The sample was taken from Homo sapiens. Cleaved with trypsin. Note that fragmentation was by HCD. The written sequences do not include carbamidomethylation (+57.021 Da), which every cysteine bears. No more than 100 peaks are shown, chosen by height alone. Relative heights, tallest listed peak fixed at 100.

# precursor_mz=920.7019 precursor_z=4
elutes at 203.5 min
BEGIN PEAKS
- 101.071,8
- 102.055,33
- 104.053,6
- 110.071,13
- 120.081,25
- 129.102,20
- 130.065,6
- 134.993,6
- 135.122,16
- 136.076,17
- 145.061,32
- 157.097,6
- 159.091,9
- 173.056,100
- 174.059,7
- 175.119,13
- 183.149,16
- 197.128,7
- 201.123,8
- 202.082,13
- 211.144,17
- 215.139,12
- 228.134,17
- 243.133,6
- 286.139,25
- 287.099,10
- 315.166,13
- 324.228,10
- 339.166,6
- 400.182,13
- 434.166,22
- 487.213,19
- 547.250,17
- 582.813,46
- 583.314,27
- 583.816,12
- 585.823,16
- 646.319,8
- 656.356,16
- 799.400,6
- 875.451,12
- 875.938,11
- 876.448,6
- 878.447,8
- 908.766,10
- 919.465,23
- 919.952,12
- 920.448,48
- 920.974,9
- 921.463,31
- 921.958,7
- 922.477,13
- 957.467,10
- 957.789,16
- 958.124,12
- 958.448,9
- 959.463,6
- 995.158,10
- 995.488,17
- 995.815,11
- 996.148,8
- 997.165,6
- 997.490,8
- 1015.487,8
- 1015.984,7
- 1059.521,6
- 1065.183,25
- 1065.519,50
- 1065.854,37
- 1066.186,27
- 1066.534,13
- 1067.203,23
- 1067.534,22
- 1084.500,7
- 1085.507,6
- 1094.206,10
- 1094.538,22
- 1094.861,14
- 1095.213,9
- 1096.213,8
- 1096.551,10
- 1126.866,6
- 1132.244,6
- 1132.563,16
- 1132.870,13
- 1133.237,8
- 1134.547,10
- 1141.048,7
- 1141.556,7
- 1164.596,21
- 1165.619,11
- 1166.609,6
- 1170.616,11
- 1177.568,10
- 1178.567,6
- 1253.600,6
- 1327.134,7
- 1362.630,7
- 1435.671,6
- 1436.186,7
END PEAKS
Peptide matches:
1) (carb)-ELNSPILFAFSHLESSDGEAGRDPPAKDVMPGPR (prob. 99%)
PTMs: carbamylation on the N-terminus | Chemical formula: C160H247N45O53S | Explained intensity: 52% | Stretches of unproven order: P5-I6, F8-H12, E14-D17, G18-D23, P24-D28, V29-P33
Fragment ions: b1 173.056; y30(3+) iso1 1065.519; y11(2+) 582.813; y30(3+) iso2 1065.854; immonium E 102.055; a1 145.061; y30(3+) iso3 1066.186; y11(2+) iso1 583.314; y30(3+) 1065.183; immonium F 120.081; b2 286.139; y31(3+) iso1 1094.538; b4 487.213; internal-PI 211.144; internal-LN 228.134; y28(3+) iso1 995.488; y6 656.356; internal-PI-CO 183.149; internal-NS 202.082; y1 175.119; immonium H 110.071; b3 400.182; internal-LNS 315.166; y17(2+) 875.451; y11(2+) iso2 583.816; internal-LE-CO 215.139; y28(3+) iso2 995.815; y31(3+) 1094.206; y27(3+) 957.467; y28(3+) 995.158; internal-PIL 324.228; y28(3+) iso3 996.148; y22(2+) 1141.048; b1 iso1 174.059; y22(2+) iso1 1141.556; y21(2+) 1084.500; internal-LE 243.133; y27(2+) 1435.671; immonium M 104.053